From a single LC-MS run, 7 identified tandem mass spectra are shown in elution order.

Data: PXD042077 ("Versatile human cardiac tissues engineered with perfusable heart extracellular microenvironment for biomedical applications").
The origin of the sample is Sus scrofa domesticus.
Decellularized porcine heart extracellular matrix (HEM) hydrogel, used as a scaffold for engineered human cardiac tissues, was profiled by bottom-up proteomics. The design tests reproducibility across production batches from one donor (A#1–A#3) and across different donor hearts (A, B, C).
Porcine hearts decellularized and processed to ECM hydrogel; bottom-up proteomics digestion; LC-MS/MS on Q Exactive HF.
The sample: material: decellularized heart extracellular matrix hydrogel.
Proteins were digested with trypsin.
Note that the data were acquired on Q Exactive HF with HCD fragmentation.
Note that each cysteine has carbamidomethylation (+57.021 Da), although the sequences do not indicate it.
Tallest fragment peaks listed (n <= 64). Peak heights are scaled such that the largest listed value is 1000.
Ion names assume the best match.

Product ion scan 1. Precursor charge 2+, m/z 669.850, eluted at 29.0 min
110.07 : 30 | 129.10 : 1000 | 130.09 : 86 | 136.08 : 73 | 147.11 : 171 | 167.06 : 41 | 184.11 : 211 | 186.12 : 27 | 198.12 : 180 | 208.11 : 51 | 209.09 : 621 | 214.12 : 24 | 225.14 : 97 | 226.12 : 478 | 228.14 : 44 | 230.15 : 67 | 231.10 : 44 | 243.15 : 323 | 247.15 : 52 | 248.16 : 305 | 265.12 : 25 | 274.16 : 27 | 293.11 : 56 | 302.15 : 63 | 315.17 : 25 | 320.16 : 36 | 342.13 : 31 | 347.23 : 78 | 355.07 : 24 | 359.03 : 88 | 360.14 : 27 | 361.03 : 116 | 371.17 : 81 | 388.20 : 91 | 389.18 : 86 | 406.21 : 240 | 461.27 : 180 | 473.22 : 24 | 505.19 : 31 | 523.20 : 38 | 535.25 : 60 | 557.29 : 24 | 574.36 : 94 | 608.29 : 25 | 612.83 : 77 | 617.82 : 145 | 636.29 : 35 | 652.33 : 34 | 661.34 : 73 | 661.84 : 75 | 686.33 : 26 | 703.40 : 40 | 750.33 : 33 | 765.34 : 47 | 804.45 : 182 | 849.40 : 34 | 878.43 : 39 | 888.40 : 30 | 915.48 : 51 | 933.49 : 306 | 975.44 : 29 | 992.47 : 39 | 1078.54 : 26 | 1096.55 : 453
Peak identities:
147.11  y(1)
248.16  y(2)
347.23  y(3)
461.27  y(4)
574.36  y(5)
703.40  y(6)
804.45  y(7)
933.49  y(8)
1096.55  y(9)
612.83  y(10)++
243.15  b(2)
406.21  b(3)
535.25  b(4)
878.43  b(7)
992.47  b(8)
129.10  y(1)-H2O
130.09  y(1)-NH3
230.15  y(2)-H2O
915.48  y(8)-H2O
1078.54  y(9)-H2O
225.14  b(2)-H2O
226.12  b(2)-NH3
388.20  b(3)-H2O
389.18  b(3)-NH3
975.44  b(8)-NH3
186.12  int NV-CO
214.12  int NV
228.14  int IN
231.10  int ET
265.12  int YE-CO
293.11  int YE
315.17  int NVT
342.13  int ETE-H2O
360.14  int ETE
473.22  int ETEI
523.20  int YETE
136.08  imm. Y
ID: NKYETEINVTK
Posterior probability: 99%
Order not shown by the fragments: none

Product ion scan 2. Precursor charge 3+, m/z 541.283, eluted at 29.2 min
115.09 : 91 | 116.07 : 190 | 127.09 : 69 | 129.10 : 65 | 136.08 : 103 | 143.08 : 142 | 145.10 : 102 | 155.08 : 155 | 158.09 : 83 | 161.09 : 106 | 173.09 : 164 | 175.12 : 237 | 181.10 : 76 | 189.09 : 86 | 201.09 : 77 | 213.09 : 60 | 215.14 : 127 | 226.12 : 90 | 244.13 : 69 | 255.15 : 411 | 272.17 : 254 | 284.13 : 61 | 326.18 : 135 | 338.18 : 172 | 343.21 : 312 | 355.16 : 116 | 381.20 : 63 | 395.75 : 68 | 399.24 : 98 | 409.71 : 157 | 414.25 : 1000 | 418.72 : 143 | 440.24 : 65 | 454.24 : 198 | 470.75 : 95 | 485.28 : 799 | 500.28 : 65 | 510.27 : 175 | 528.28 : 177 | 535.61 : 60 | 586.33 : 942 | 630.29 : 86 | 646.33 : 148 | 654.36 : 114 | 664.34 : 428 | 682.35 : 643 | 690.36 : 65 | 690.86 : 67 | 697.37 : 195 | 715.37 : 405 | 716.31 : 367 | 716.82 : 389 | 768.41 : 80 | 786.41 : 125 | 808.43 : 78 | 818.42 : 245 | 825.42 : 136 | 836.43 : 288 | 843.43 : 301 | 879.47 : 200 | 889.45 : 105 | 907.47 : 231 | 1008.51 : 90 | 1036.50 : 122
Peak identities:
175.12  y(1)
272.17  y(2)
343.21  y(3)
414.25  y(4)
485.28  y(5)
586.33  y(6)
715.37  y(7)
786.41  y(8)
843.43  y(9)
470.75  y(10)++
690.36  y(14)++
399.24  b(3)
528.28  b(4)
682.35  b(6)
836.43  b(8)
418.72  b(8)++
907.47  b(9)
454.24  b(9)++
1036.50  b(10)
158.09  y(1)-NH3
255.15  y(2)-NH3
326.18  y(3)-NH3
697.37  y(7)-H2O
768.41  y(8)-H2O
825.42  y(9)-H2O
510.27  b(4)-H2O
664.34  b(6)-H2O
381.20  b(7)-H2O++
818.42  b(8)-H2O
409.71  b(8)-H2O++
889.45  b(9)-H2O
215.14  a(2)
500.28  a(4)
654.36  a(6)
808.43  a(8)
879.47  a(9)
1008.51  a(10)
115.09  int AA-CO
127.09  int PG-CO
143.08  int AA
145.10  int TA-CO
155.08  int PG
173.09  int TA
201.09  int AE
226.12  int PGA
244.13  int TAA
284.13  int EPG
355.16  int PGAE
690.86  y(14)++ isotope
ID: ELREPGPGAETAAAPR
Posterior probability: 99%
Order not shown by the fragments: E1-L2, P5-G6

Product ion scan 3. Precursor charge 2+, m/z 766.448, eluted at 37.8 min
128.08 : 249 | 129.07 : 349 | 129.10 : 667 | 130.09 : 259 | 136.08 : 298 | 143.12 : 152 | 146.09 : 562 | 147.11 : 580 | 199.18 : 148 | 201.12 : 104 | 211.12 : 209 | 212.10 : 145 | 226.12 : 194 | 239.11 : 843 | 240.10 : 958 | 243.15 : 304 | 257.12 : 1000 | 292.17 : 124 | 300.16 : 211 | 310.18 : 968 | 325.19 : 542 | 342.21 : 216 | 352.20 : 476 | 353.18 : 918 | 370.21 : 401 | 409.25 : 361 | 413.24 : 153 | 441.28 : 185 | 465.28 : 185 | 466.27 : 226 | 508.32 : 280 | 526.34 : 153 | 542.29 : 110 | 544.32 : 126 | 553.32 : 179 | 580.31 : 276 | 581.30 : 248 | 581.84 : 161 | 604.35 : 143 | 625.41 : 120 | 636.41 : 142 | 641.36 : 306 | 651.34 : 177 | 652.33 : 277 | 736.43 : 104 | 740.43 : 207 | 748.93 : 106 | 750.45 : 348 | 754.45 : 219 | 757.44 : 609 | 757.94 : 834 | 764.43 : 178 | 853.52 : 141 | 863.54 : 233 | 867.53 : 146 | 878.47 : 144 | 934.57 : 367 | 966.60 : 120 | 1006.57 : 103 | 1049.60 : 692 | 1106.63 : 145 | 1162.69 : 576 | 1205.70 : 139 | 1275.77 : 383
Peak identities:
147.11  y(1)
310.18  y(2)
409.25  y(3)
508.32  y(4)
636.41  y(5)
750.45  y(6)
863.54  y(7)
934.57  y(8)
1049.60  y(9)
1162.69  y(10)
581.84  y(10)++
1275.77  y(11)
257.12  b(2)
370.21  b(3)
129.10  y(1)-H2O
130.09  y(1)-NH3
292.17  y(2)-H2O
239.11  b(2)-H2O
240.10  b(2)-NH3
352.20  b(3)-H2O
353.18  b(3)-NH3
465.28  b(4)-H2O
466.27  b(4)-NH3
580.31  b(5)-H2O
581.30  b(5)-NH3
651.34  b(6)-H2O
652.33  b(6)-NH3
764.43  b(7)-H2O
878.47  b(8)-H2O
1006.57  b(9)-H2O
1106.63  b(10)-NH3
553.32  b(10)-H2O++
757.44  p-H2O++
757.94  p-NH3++
243.15  int NK
300.16  int IDA
413.24  int IIDA
441.28  int NKVV
136.08  imm. Y
ID: QQIIDAINKVVYK
Posterior probability: 99%
Order not shown by the fragments: none

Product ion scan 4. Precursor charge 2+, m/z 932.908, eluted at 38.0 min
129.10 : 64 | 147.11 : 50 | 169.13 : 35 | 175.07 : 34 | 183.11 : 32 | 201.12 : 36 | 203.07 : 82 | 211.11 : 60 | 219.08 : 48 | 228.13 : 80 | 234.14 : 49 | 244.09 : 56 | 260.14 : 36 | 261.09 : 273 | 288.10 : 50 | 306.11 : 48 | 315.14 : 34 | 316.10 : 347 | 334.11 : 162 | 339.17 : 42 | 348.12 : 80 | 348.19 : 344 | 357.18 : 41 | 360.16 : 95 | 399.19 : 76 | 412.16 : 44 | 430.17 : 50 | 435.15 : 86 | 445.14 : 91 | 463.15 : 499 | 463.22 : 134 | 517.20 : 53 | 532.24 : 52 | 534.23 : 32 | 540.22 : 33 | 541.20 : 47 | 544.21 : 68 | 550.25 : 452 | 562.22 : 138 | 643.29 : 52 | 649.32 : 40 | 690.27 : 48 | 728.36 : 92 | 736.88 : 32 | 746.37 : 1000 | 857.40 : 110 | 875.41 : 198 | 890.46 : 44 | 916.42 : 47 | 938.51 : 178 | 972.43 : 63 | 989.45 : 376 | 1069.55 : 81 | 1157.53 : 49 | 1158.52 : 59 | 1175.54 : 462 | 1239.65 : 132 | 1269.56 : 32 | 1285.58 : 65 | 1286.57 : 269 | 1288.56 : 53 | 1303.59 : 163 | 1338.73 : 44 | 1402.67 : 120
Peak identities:
147.11  y(1)
234.14  y(2)
348.19  y(4)
463.22  y(5)
550.25  y(6)
649.32  y(7)
746.37  y(8)
875.41  y(9)
989.45  y(10)
1175.54  y(11)
1303.59  y(12)
1402.67  y(13)
203.07  b(2)
334.11  b(3)
463.15  b(4)
562.22  b(5)
690.27  b(6)
129.10  y(1)-H2O
532.24  y(6)-H2O
728.36  y(8)-H2O
857.40  y(9)-H2O
972.43  y(10)-NH3
1157.53  y(11)-H2O
1158.52  y(11)-NH3
1285.58  y(12)-H2O
1286.57  y(12)-NH3
643.29  y(12)-H2O++
316.10  b(3)-H2O
445.14  b(4)-H2O
544.21  b(5)-H2O
175.07  a(2)
306.11  a(3)
435.15  a(4)
534.23  a(5)
219.08  int SM
228.13  int VQ
244.09  int NE
261.09  int ME
339.17  int EVQ-H2O
348.12  int SME
357.18  int EVQ
360.16  int MEV
399.19  int PVSD
412.16  int WNE-H2O
430.17  int WNE
ID: DSMEVQWNEPVSDGGSK
Posterior probability: 99%
Order not shown by the fragments: D1-S2

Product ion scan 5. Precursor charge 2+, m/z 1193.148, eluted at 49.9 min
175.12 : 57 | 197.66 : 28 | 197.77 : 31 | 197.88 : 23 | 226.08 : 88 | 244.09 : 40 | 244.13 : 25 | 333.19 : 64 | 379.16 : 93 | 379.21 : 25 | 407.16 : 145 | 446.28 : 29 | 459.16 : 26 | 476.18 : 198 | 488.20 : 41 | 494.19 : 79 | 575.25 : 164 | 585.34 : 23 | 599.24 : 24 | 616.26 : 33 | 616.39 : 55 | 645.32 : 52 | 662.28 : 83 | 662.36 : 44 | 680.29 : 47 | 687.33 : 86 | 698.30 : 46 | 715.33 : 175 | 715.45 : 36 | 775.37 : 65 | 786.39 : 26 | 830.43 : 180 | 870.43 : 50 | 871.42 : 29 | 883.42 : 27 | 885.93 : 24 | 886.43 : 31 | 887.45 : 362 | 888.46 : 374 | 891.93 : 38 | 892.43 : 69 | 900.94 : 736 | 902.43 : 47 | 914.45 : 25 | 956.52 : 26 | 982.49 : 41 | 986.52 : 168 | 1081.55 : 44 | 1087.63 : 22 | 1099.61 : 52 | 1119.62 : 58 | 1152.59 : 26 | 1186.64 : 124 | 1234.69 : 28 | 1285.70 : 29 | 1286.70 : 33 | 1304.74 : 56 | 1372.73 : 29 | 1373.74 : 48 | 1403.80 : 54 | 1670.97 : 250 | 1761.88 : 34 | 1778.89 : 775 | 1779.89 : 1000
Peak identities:
333.19  y(2)
446.28  y(3)
616.39  y(5)
715.45  y(6)
1304.74  y(12)
1403.80  y(13)
1670.97  y(16)
244.13  b(2)
488.20  b(4)
616.26  b(5)
715.33  b(6)
883.42  b(8)
982.49  b(9)
1081.55  b(10)
1152.59  b(11)
786.39  b(15)++
599.24  b(5)-NH3
698.30  b(6)-NH3
687.33  a(6)
ID: KDEDQVPAVVAFSQGVVGLIWK
Posterior probability: 99%
Order not shown by the fragments: K1-D2, E3-D4, P7-A8, F12-G15, G18-L19, W21-K22

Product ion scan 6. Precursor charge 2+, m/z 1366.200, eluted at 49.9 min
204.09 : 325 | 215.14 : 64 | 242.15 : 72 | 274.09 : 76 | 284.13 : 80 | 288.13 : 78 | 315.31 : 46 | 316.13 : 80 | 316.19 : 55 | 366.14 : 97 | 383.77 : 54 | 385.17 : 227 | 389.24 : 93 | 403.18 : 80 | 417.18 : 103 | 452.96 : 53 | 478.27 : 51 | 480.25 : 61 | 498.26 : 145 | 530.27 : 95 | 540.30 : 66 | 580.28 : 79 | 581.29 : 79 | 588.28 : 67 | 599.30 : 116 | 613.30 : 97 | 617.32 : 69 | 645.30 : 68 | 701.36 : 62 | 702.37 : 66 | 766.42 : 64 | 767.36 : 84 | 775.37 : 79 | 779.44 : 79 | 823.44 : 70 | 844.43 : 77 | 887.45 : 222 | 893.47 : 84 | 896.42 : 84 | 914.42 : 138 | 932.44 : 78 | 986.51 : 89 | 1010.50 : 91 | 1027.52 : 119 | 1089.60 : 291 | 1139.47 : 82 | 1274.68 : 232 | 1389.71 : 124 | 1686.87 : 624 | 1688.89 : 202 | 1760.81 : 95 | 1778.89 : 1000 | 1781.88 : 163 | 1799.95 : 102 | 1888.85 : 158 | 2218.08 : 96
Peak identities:
389.24  y(3)
779.44  y(6)
893.47  y(7)
1089.60  y(9)
1274.68  y(12)
1389.71  y(13)
1686.87  y(16)
1799.95  y(17)
403.18  b(4)
617.32  b(6)
932.44  b(8)
284.13  b(3)-H2O
385.17  b(4)-H2O
498.26  b(5)-H2O
599.30  b(6)-H2O
914.42  b(8)-H2O
1027.52  b(9)-H2O
316.19  int TIT
417.18  int TWE
530.27  int ITWE
588.28  int PVNNY
701.36  int PVNNYI
ID: DSVTITWEIPTVDGGAPVNNYIIEK
Posterior probability: 90%
Order not shown by the fragments: D1-T4, I5-T6, W7-E8, P10-V12, G14-A16, P17-V18, N20-I22, I23-K25

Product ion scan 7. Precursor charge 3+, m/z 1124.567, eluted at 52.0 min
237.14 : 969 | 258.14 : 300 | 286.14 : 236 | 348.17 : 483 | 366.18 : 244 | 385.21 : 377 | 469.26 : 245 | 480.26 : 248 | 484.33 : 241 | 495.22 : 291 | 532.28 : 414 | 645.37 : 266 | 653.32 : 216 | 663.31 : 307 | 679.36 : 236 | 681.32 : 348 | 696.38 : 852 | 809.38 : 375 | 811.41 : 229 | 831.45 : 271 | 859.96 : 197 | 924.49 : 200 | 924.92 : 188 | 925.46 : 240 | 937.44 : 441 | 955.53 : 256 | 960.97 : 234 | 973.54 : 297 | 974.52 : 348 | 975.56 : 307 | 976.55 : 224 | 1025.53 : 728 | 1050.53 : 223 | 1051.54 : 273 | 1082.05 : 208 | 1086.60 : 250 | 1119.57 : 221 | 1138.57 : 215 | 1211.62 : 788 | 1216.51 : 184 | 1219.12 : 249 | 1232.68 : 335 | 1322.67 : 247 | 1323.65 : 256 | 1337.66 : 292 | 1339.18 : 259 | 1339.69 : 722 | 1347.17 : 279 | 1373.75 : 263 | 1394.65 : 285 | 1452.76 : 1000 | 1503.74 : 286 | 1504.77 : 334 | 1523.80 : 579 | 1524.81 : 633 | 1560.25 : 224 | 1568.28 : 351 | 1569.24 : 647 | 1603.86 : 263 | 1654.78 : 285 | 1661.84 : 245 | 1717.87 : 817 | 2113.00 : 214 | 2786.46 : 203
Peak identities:
469.26  y(3)
696.38  y(5)
811.41  y(6)
924.49  y(7)
1025.53  y(8)
1211.62  y(9)
1339.69  y(10)
1452.76  y(11)
1523.80  y(12)
1717.87  y(14)
1568.28  y(27)++
237.14  b(2)
366.18  b(3)
495.22  b(4)
681.32  b(6)
809.38  b(7)
937.44  b(8)
1050.53  b(9)
1394.65  b(13)
679.36  y(5)-NH3
1322.67  y(10)-NH3
1337.66  y(23)-NH3++
348.17  b(3)-H2O
663.31  b(6)-H2O
653.32  a(6)
258.14  int LSG
1051.54  b(9) isotope
1524.81  y(12) isotope
ID: HVEESVQQLSGEAFIGHALQWTLDNIFFR
Posterior probability: 99%
Order not shown by the fragments: H1-V2, S5-V6, S10-A13, F14-I15, G16-H17, N25-I26, F27-R29